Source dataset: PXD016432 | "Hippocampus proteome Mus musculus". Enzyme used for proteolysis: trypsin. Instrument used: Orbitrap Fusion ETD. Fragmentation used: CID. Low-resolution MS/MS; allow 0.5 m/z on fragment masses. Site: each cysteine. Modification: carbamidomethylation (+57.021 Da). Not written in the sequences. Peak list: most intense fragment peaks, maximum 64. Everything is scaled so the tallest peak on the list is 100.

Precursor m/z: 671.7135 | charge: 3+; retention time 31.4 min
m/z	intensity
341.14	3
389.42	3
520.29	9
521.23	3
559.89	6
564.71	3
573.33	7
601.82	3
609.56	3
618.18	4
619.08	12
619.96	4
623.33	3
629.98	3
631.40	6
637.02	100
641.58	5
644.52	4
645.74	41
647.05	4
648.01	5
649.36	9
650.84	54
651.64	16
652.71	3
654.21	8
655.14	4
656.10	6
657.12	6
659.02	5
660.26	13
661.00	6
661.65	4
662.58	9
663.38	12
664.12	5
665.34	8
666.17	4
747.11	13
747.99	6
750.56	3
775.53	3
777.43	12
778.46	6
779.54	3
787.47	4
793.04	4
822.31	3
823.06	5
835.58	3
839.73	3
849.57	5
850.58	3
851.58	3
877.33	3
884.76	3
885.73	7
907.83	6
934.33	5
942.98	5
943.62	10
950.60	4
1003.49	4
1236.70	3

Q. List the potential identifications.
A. KAGLAEAPLVTGQPGPGHGKK
Posterior probability: 99%
Alternative assignments: none

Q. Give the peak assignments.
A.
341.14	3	?
389.42	3	?
520.29	9	?
521.23	3	?
559.89	6	?
564.71	3	?
573.33	7	?
601.82	3	?
609.56	3	?
618.18	4	?
619.08	12	b13++
619.96	4	?
623.33	3	?
629.98	3	?
631.40	6	?
637.02	100	?
641.58	5	?
644.52	4	?
645.74	41	?
647.05	4	?
648.01	5	?
649.36	9	?
650.84	54	?
651.64	16	?
652.71	3	?
654.21	8	?
655.14	4	?
656.10	6	?
657.12	6	?
659.02	5	?
660.26	13	?
661.00	6	?
661.65	4	?
662.58	9	?
663.38	12	y7-NH3
664.12	5	?
665.34	8	?
666.17	4	?
747.11	13	?
747.99	6	?
750.56	3	?
775.53	3	?
777.43	12	y8
778.46	6	y8 isotope
779.54	3	?
787.47	4	?
793.04	4	?
822.31	3	?
823.06	5	?
835.58	3	?
839.73	3	?
849.57	5	?
850.58	3	?
851.58	3	?
877.33	3	?
884.76	3	?
885.73	7	?
907.83	6	?
934.33	5	?
942.98	5	y20++
943.62	10	?
950.60	4	b10
1003.49	4	?
1236.70	3	b13

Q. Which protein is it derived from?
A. Phosphatidylinositol 4-phosphate 5-kinase type-1 gamma (Pip5k1c, O70161), residues 37 to 57.

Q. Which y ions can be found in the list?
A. y8 and y20.

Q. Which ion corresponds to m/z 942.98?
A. The peak at m/z 942.98 is the ion y20++, which here means the last 20 residues (AGLAEAPLVTGQPGPGHGKK), charge 2+.